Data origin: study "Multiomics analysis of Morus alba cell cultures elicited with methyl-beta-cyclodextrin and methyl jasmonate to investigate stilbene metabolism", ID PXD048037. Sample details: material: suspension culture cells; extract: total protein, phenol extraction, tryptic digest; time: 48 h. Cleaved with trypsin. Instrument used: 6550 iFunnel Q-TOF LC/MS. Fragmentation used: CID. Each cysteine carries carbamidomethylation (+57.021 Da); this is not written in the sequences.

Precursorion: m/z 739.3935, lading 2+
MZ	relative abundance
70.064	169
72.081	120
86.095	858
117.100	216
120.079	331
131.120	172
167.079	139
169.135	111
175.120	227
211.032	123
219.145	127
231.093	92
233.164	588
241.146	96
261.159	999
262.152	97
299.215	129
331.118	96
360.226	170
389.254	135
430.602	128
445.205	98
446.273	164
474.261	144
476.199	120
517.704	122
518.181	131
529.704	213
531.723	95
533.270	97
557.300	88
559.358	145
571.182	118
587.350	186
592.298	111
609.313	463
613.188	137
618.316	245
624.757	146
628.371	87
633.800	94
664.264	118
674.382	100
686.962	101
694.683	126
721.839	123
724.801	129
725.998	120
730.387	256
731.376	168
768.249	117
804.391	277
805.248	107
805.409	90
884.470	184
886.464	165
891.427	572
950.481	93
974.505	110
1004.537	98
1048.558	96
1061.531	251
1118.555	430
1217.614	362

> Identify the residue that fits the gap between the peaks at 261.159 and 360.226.
The difference is 99.067, which corresponds to valine (V), residue mass 99.068.

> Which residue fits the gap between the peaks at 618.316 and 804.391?
Gap 186.075: tryptophan (W), residue mass 186.079.

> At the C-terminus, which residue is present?
The residue is arginine (R).

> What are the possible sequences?
1. IFVGGLSWNVTER: 99%

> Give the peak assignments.
V immonium	72.081
L/I immonium	86.095
F immonium	120.079
y1	175.120
a2	233.164
b2	261.159
b3	360.226
a6	559.358
b6	587.350
y11^2	609.313
y5	618.316
b7	674.382
p-H2O^2	730.387
y6	804.391
y7	891.427
b9	974.505
y9	1061.531
y10	1118.555
y11	1217.614

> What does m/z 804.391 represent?
It is y6 at m/z 804.391: the last 6 residues (WNVTER), charge 1+.

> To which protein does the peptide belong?
Glycine-rich RNA-binding, abscisic acid-inducible protein (L484_017027, W9RWS5, Morus notabilis), residues 9 to 21.